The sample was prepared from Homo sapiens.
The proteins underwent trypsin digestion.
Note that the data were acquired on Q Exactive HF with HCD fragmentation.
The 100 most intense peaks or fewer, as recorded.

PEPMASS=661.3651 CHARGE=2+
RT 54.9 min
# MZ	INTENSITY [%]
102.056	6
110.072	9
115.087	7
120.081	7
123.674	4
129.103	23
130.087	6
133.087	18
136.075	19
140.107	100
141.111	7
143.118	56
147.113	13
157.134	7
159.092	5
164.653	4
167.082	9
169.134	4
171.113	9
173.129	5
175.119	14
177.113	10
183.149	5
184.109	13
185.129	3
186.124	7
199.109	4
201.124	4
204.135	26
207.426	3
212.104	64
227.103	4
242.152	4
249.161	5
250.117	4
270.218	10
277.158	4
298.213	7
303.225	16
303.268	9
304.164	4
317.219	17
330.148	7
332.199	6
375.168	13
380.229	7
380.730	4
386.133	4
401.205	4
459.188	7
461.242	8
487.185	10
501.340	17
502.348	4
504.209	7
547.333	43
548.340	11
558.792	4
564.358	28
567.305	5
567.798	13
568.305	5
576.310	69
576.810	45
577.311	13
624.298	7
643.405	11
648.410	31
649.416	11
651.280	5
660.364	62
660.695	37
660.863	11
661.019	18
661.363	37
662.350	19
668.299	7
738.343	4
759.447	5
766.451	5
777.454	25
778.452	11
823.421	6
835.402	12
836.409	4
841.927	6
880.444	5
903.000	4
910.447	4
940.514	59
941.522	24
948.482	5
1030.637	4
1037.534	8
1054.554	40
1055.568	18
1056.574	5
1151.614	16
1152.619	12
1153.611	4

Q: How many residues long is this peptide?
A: A total of 11 residues.

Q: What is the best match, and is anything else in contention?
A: GIPNYEFK(+56.03)LGK 90%

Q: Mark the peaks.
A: 147.113: y1 | 204.135: y2 | 317.219: y3 | 501.340: y4 | 648.410: y5 | 777.454: y6 | 940.514: y7 | 1054.554: y8 | 1151.614: y9 | 576.310: y9++ | 171.113: b2 | 129.103: y1-H2O | 130.087: y1-NH3 | 186.124: y2-H2O | 759.447: y6-H2O | 380.229: y6-H2O++ | 1037.534: y8-NH3 | 567.305: y9-H2O++ | 567.798: y9-NH3++ | 143.118: a2 | 661.363: parent++ | 184.109: internal PN-CO | 212.104: internal PN | 270.218: internal K(+56.03)L-CO | 298.213: internal K(+56.03)L | 332.199: internal FK(+56.03) | 375.168: internal PNY | 461.242: internal EFK(+56.03) | 504.209: internal PNYE | 651.280: internal PNYEF | 835.402: internal PNYEFK(+56.03) | 102.056: imm. E | 120.081: imm. F | 136.075: imm. Y | 380.730: y6-H2O++ isotope | 502.348: y4 isotope | 568.305: y9-NH3++ isotope | 576.810: y9++ isotope | 577.311: y9++ 2nd isotope | 649.416: y5 isotope | 778.452: y6 isotope | 836.409: internal PNYEFK(+56.03) isotope | 941.522: y7 isotope | 1152.619: y9 isotope

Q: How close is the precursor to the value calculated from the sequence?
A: The theoretical m/z is 661.3612, which gives an error of +5.9 ppm.

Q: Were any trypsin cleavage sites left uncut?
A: No.